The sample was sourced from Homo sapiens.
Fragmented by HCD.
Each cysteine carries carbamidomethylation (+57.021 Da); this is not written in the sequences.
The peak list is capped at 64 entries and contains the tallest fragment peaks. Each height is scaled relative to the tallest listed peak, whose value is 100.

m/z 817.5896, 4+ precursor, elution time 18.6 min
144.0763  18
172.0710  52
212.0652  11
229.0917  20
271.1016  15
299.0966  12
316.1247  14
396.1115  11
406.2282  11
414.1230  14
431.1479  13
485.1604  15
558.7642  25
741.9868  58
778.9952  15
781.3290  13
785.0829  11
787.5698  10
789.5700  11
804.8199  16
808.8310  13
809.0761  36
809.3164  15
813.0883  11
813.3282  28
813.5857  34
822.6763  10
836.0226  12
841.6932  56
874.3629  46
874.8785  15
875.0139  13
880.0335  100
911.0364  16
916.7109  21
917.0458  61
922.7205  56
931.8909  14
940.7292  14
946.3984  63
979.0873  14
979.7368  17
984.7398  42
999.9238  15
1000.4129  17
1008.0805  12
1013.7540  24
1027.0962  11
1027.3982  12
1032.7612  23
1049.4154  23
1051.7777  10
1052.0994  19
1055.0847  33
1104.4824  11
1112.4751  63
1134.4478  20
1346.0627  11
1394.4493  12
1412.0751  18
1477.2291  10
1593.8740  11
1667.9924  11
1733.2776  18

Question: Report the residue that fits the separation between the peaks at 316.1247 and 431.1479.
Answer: Delta = 115.0232; match: aspartate (D) (residue mass 115.0269).

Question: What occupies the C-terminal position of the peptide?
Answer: Lysine, symbol K.

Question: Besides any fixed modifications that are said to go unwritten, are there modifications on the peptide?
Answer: No modification to report.

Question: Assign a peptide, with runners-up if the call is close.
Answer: NGGSDAQDGNQPQHNGESNEDSKDNHEASTK 99%

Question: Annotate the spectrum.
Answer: y4+ (406.23), y10++ (558.76), y14++ (781.33), y16++ (874.36), y18++ (999.92), y20++ (1112.48), y20+++ (741.99), y22+++ (822.68), y23+++ (841.69), y24+++ (880.03), y25+++ (922.72), y26+++ (946.40), y27+++ (984.74), y28+++ (1013.75), y29+++ (1032.76), y30+++ (1051.78), b2+ (172.07), b3+ (229.09), b4+ (316.12), b5+ (431.15), b3-NH3+ (212.07), b4-NH3+ (299.10), b5-NH3+ (414.12), b6-NH3+ (485.16), a2+ (144.08), precursor-H2O++++ (813.09), precursor-NH3++++ (813.33), precursor-NH3++++ 13C (813.59)

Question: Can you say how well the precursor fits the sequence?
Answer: Referenced to the computed m/z of 817.5905, the error is -1.1 ppm.

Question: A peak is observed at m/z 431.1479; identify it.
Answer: m/z 431.1479 is assigned as b5+, that is, the first 5 residues (NGGSD), charge 1+.

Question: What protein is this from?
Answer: PC4 and SFRS1-interacting protein (PSIP1, O75475), residues 479 to 509.